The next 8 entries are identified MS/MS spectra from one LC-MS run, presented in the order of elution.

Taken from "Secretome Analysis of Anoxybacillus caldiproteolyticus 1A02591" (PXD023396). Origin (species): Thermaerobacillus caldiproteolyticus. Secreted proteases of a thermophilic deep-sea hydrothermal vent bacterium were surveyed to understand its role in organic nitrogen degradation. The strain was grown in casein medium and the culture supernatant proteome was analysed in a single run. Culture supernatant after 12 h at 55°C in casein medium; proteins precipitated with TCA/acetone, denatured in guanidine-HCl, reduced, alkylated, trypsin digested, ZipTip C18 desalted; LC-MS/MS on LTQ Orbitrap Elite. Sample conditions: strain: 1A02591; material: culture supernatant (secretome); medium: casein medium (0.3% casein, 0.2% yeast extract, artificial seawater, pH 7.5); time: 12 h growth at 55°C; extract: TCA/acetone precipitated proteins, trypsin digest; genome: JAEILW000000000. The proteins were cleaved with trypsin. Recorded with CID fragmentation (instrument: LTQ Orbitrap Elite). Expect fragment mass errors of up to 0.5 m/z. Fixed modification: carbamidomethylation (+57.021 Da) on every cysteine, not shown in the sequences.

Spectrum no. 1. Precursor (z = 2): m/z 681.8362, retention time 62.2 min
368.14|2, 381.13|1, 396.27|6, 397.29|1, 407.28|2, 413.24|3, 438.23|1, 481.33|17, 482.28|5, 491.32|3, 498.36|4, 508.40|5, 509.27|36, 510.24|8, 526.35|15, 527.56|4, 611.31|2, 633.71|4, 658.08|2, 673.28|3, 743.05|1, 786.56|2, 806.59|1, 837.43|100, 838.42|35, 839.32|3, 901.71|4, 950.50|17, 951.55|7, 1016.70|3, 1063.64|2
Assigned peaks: 611.31 (y5) | 837.43 (y7) | 950.50 (y8) | 413.24 (b5) | 526.35 (b6) | 396.27 (b5-NH3) | 508.40 (b6-H2O) | 509.27 (b6-NH3) | 498.36 (a6) | 397.29 (b5-NH3 isotope) | 510.24 (b6-NH3 isotope) | 838.42 (y7 isotope) | 951.55 (y8 isotope)
Match: GAGNLIPESYEGR - 0.90
Mods: none; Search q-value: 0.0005; Protein's organism: Thermaerobacillus caldiproteolyticus; Observed mass: 1361.658 Da

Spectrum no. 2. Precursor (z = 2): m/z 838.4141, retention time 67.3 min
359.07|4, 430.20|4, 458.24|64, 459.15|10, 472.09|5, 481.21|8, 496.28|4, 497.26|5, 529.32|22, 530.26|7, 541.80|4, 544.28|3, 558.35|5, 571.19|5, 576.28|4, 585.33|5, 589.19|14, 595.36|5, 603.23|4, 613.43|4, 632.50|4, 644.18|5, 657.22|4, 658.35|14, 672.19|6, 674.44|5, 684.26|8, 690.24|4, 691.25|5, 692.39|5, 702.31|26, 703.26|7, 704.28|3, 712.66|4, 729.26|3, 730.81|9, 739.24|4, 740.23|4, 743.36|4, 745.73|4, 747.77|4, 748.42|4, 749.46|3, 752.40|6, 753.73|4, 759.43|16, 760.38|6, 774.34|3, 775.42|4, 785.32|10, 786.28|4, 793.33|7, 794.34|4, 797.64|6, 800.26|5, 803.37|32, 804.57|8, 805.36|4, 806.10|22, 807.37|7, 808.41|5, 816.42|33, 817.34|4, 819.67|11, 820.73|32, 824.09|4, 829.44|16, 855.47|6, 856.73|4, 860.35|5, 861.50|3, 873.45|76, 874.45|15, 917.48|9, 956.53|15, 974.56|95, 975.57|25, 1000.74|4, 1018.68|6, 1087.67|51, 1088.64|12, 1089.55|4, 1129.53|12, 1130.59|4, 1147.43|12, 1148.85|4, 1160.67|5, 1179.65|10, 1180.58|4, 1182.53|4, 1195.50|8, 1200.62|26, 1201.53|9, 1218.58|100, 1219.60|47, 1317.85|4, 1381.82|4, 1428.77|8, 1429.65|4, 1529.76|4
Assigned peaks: 458.24 (y4) | 529.32 (y5) | 658.35 (y6) | 759.43 (y7) | 816.42 (y8) | 873.45 (y9) | 974.56 (y10) | 1087.67 (y11) | 544.28 (y11^2+) | 1218.58 (y12) | 752.40 (y15^2+) | 359.07 (b4) | 589.19 (b6) | 702.31 (b7) | 803.37 (b8) | 860.35 (b9) | 917.48 (b10) | 1147.43 (b12) | 1428.77 (b15) | 1529.76 (b16) | 855.47 (y9-H2O) | 956.53 (y10-H2O) | 1200.62 (y12-H2O) | 571.19 (b6-H2O) | 684.26 (b7-H2O) | 785.32 (b8-H2O) | 1129.53 (b12-H2O) | 430.20 (a5) | 829.44 (parent-H2O^2+) | 459.15 (y4 isotope) | 530.26 (y5 isotope) | 703.26 (b7 isotope) | 760.38 (y7 isotope) | 786.28 (b8-H2O isotope) | 804.57 (b8 isotope) | 817.34 (y8 isotope) | 861.50 (b9 isotope) | 874.45 (y9 isotope) | 975.57 (y10 isotope) | 1088.64 (y11 isotope) | 1130.59 (b12-H2O isotope) | 1201.53 (y12-H2O isotope) | 1219.60 (y12 isotope) | 1429.65 (b15 isotope)
Match: GDADVMITGGTEAPITK - 0.99
Mods: none; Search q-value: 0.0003; Protein's organism: Thermaerobacillus caldiproteolyticus; Observed mass: 1674.814 Da

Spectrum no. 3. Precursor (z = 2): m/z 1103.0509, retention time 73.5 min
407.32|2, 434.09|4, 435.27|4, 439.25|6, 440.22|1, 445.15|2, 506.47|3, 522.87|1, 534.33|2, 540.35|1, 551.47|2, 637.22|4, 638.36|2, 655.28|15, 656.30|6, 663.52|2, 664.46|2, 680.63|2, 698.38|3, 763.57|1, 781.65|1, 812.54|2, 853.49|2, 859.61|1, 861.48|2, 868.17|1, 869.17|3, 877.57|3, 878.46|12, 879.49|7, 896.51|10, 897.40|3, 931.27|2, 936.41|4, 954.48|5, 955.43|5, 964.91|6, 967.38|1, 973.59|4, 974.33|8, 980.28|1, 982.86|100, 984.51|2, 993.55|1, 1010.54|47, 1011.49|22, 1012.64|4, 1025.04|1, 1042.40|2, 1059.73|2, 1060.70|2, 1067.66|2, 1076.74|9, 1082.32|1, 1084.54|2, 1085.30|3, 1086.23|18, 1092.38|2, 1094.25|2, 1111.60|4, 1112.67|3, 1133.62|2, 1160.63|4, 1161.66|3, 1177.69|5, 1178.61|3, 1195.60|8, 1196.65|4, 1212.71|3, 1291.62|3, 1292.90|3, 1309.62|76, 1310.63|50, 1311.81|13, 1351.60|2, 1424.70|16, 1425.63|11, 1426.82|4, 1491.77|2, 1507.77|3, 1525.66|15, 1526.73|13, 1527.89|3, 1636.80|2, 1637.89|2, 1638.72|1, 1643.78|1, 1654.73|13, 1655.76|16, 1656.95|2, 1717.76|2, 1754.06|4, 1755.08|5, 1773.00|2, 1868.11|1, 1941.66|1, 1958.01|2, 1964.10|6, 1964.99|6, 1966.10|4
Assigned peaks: 698.38 (y6) | 812.54 (y7) | 1010.54 (y9) | 1111.60 (y10) | 1212.71 (y11) | 1309.62 (y12) | 655.28 (y12^2+) | 1424.70 (y13) | 1525.66 (y14) | 1654.73 (y15) | 877.57 (y16^2+) | 1964.10 (y18) | 982.86 (y18^2+) | 896.51 (b8) | 1195.60 (b11) | 1291.62 (y12-H2O) | 435.27 (b4-NH3) | 534.33 (b5-NH3) | 663.52 (b6-NH3) | 878.46 (b8-H2O) | 1177.69 (b11-H2O) | 897.40 (b8 isotope) | 1011.49 (y9 isotope) | 1112.67 (y10 isotope) | 1196.65 (b11 isotope) | 1310.63 (y12 isotope) | 1425.63 (y13 isotope) | 1526.73 (y14 isotope) | 1655.76 (y15 isotope) | 1964.99 (y18 isotope)
Match: QIPIVETDPTTPTNTYGETK - 0.99
Mods: none; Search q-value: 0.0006; Protein's organism: Thermaerobacillus caldiproteolyticus; Observed mass: 2204.087 Da

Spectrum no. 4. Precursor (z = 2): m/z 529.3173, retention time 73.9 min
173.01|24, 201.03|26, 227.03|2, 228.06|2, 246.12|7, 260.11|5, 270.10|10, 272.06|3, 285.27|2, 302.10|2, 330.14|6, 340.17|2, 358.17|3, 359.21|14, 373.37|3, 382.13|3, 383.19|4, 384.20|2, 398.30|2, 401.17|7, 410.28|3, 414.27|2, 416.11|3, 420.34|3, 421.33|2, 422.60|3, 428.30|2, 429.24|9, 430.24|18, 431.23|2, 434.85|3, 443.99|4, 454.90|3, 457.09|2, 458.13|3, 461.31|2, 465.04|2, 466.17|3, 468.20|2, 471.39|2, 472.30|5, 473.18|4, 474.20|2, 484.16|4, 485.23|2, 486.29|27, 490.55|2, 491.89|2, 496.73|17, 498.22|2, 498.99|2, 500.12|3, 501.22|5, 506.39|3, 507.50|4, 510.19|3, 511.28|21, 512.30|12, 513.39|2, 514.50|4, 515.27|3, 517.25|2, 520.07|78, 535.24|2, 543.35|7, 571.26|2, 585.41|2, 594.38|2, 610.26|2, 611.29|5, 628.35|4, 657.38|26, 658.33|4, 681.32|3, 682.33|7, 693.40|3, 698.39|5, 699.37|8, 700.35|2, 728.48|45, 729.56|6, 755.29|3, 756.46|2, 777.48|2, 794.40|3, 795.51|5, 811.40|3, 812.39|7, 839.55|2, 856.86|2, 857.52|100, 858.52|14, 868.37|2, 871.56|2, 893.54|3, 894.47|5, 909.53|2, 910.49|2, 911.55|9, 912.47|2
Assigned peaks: 246.12 (y2) | 359.21 (y3) | 430.24 (y4) | 543.35 (y5) | 657.38 (y6) | 728.48 (y7) | 857.52 (y8) | 429.24 (y8^2+) | 486.29 (y9^2+) | 201.03 (b2) | 330.14 (b3) | 401.17 (b4) | 628.35 (b6) | 699.37 (b7) | 812.39 (b8) | 911.55 (b9) | 383.19 (b4-H2O) | 610.26 (b6-H2O) | 611.29 (b6-NH3) | 681.32 (b7-H2O) | 682.33 (b7-NH3) | 794.40 (b8-H2O) | 893.54 (b9-H2O) | 894.47 (b9-NH3) | 173.01 (a2) | 302.10 (a3) | 520.07 (parent-H2O^2+) | 431.23 (y4 isotope) | 658.33 (y6 isotope) | 700.35 (b7 isotope) | 729.56 (y7 isotope) | 858.52 (y8 isotope) | 912.47 (b9 isotope)
Match: SLEANIALVK - 0.99
Mods: none; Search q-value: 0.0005; Protein's organism: Thermaerobacillus caldiproteolyticus; Observed mass: 1056.620 Da

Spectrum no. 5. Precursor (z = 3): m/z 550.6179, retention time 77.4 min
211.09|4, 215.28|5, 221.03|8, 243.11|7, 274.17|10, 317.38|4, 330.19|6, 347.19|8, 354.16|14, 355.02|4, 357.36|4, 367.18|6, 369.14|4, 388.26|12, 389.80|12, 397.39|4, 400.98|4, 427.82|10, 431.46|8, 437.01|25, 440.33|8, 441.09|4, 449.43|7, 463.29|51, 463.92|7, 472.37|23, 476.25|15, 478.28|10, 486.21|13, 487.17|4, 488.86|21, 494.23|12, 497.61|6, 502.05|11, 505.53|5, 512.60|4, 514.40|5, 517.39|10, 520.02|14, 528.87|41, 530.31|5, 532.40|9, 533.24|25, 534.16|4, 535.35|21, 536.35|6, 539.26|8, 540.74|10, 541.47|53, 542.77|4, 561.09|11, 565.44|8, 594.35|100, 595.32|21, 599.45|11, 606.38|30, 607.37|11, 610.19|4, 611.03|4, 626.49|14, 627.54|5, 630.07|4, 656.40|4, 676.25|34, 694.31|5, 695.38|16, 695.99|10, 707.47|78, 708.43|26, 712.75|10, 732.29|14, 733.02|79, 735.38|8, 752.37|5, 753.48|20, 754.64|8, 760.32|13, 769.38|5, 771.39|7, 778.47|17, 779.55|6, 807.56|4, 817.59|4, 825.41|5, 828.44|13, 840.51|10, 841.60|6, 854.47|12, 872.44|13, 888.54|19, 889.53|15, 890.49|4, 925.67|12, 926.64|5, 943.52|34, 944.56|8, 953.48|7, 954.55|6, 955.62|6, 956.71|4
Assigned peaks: 317.38 (y3) | 594.35 (y5) | 707.47 (y6) | 778.47 (y7) | 389.80 (y7^2+) | 440.33 (y8^2+) | 486.21 (b4) | 599.45 (b5) | 656.40 (b6) | 771.39 (b7) | 872.44 (b8) | 437.01 (b8^2+) | 943.52 (b9) | 472.37 (b9^2+) | 528.87 (b10^2+) | 463.29 (b9-H2O^2+) | 520.02 (b10-H2O^2+) | 330.19 (a3) | 487.17 (b4 isotope) | 595.32 (y5 isotope) | 708.43 (y6 isotope) | 779.55 (y7 isotope) | 944.56 (b9 isotope)
Match: IEDQLGDTAIYNGIK - 0.99
Mods: none; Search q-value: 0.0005; Protein's organism: Thermaerobacillus caldiproteolyticus; Observed mass: 1648.832 Da

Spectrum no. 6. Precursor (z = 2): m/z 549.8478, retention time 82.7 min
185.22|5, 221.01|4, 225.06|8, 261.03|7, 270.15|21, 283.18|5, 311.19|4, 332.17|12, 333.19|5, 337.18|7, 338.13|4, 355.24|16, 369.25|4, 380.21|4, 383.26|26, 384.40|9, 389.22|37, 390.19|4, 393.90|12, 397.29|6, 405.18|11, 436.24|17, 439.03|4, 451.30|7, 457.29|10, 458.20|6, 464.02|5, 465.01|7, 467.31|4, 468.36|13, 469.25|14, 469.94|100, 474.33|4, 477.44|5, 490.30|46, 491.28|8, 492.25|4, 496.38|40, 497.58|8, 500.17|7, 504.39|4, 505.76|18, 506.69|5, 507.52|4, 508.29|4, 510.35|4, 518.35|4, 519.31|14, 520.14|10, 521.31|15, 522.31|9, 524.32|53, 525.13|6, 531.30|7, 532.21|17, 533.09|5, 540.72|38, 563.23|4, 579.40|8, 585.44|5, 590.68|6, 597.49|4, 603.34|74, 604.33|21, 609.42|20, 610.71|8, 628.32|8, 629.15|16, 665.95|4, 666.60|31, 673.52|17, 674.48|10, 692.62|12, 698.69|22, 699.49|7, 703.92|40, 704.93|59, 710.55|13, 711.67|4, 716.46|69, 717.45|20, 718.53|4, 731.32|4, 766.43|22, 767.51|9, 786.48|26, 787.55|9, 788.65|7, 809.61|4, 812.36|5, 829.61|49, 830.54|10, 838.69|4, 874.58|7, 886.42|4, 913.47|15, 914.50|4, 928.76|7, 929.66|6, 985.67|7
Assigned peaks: 332.17 (y4) | 389.22 (y5) | 490.30 (y6) | 603.34 (y7) | 716.46 (y8) | 829.61 (y9) | 985.67 (y11) | 270.15 (b3) | 383.26 (b4) | 496.38 (b5) | 609.42 (b6) | 710.55 (b7) | 838.69 (b9) | 355.24 (a4) | 468.36 (a5) | 540.72 (parent-H2O^2+) | 384.40 (b4 isotope) | 390.19 (y5 isotope) | 491.28 (y6 isotope) | 497.58 (b5 isotope) | 604.33 (y7 isotope) | 711.67 (b7 isotope) | 717.45 (y8 isotope) | 830.54 (y9 isotope)
Match: IGVIILTGAGGK - 0.99
Mods: none; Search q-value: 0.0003; Protein's organism: Thermaerobacillus caldiproteolyticus; Observed mass: 1097.681 Da

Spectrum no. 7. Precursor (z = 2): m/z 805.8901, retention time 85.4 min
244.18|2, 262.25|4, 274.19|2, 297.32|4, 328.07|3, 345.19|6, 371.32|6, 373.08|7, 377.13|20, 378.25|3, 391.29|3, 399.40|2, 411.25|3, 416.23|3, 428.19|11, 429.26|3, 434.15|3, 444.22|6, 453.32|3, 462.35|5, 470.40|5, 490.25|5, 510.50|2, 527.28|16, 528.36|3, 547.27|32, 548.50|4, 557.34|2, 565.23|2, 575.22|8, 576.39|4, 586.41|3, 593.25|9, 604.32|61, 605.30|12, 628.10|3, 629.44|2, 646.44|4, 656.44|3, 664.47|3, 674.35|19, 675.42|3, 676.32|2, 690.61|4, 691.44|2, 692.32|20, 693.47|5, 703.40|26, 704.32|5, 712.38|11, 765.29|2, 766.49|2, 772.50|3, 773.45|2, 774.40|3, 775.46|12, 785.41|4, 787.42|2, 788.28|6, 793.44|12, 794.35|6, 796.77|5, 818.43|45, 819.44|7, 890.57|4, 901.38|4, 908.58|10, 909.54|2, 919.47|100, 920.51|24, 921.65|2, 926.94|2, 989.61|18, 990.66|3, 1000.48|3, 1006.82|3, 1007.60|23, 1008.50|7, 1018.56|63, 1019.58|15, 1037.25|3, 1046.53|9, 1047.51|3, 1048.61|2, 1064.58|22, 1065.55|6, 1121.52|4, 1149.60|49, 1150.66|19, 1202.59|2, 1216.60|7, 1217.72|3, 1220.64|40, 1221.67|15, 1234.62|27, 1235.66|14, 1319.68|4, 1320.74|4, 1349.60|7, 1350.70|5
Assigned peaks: 262.25 (y2) | 377.13 (y3) | 490.25 (y4) | 547.27 (y5) | 604.32 (y6) | 703.40 (y7) | 818.43 (y8) | 919.47 (y9) | 1018.56 (y10) | 1149.60 (y11) | 1220.64 (y12) | 1319.68 (y13) | 391.29 (b4) | 462.35 (b5) | 593.25 (b6) | 692.32 (b7) | 793.44 (b8) | 908.58 (b9) | 1007.60 (b10) | 1064.58 (b11) | 1121.52 (b12) | 1234.62 (b13) | 1349.60 (b14) | 244.18 (y2-H2O) | 586.41 (y6-H2O) | 901.38 (y9-H2O) | 1000.48 (y10-H2O) | 1202.59 (y12-H2O) | 274.19 (b3-H2O) | 444.22 (b5-H2O) | 674.35 (b7-H2O) | 775.46 (b8-H2O) | 989.61 (b10-H2O) | 1046.53 (b11-H2O) | 1216.60 (b13-H2O) | 565.23 (a6) | 664.47 (a7) | 575.22 (b6-H2O or y11^2+) | 378.25 (y3 isotope) | 605.30 (y6 isotope) | 675.42 (b7-H2O isotope) | 693.47 (b7 isotope) | 704.32 (y7 isotope) | 794.35 (b8 isotope) | 819.44 (y8 isotope) | 909.54 (b9 isotope) | 920.51 (y9 isotope) | 990.66 (b10-H2O isotope) | 1008.50 (b10 isotope) | 1019.58 (y10 isotope) | 1047.51 (b11-H2O isotope) | 1065.55 (b11 isotope) | 1150.66 (y11 isotope) | 1217.72 (b13-H2O isotope) | 1221.67 (y12 isotope) | 1235.66 (b13 isotope) | 1320.74 (y13 isotope) | 1350.70 (b14 isotope)
Match: GFSVAMVTDVGGIDDK - 0.99
Mods: none; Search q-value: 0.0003; Protein's organism: Thermaerobacillus caldiproteolyticus; Observed mass: 1609.766 Da

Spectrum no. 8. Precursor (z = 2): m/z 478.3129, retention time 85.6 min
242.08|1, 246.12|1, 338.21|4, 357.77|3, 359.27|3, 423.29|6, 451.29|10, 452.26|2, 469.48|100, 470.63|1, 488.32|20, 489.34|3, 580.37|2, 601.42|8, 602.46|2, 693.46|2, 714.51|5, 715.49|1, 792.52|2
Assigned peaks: 359.27 (y3) | 488.32 (y4) | 601.42 (y5) | 714.51 (y6) | 357.77 (y6^2+) | 338.21 (b3-NH3) | 451.29 (b4-NH3) | 580.37 (b5-NH3) | 693.46 (b6-NH3) | 792.52 (b7-NH3) | 469.48 (parent-H2O^2+) | 452.26 (b4-NH3 isotope) | 489.34 (y4 isotope) | 602.46 (y5 isotope) | 715.49 (y6 isotope)
Match: QLLIELVK - 0.99
Mods: none; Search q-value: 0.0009; Protein's organism: Thermaerobacillus caldiproteolyticus; Observed mass: 954.611 Da